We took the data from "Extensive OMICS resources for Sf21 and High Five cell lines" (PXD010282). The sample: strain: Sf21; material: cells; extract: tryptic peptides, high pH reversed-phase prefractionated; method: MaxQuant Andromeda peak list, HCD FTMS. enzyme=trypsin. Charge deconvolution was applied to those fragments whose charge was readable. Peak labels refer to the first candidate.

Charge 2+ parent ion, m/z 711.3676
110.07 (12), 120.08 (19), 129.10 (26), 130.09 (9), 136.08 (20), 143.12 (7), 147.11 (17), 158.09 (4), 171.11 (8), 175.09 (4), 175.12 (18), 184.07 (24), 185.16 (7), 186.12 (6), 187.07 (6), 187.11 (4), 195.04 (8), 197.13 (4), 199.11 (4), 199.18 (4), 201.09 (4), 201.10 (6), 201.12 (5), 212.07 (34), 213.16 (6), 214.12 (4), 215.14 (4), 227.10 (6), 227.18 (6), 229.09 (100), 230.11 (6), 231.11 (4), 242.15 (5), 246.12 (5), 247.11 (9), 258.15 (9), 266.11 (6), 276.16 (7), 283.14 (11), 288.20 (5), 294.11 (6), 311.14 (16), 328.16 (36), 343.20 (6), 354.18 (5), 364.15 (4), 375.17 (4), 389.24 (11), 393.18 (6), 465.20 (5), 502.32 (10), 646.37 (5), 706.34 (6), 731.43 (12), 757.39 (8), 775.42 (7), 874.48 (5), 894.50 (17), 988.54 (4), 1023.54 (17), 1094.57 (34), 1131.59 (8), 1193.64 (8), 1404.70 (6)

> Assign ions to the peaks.
y1 +K 147.11, y2 +E 276.16, y3 +L 389.24, y4 +L 502.32, y6 +TQ 731.43, y7 +Y 894.50, y8 +E 1023.54, y9 +A 1094.57, y10 +V 1193.64, b2 +NN 229.09, b3 +V 328.16, y1-18 129.10, y1-17 130.09, y2-18 258.15, b2-17 212.07, b3-17 311.14, a2 201.10, internal-VA-28 143.12, internal-VA 171.11, internal-NV-28 186.12, internal-LL-28 199.18, internal-AE 201.09, internal-NV 214.12, internal-LL 227.18, internal-TQ 230.11, internal-QL 242.15, internal-TQL 343.20, internal-AEY 364.15, internal-YTQ-18 375.17, internal-YTQ 393.18, internal-AEYT 465.20, imm. Y 136.08

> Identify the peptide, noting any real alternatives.
NNVAEYTQLLEK
Confidence: near certain, 99%

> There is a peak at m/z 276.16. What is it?
The peak at m/z 276.16 is y2: the last 2 residues (EK), charge 1+.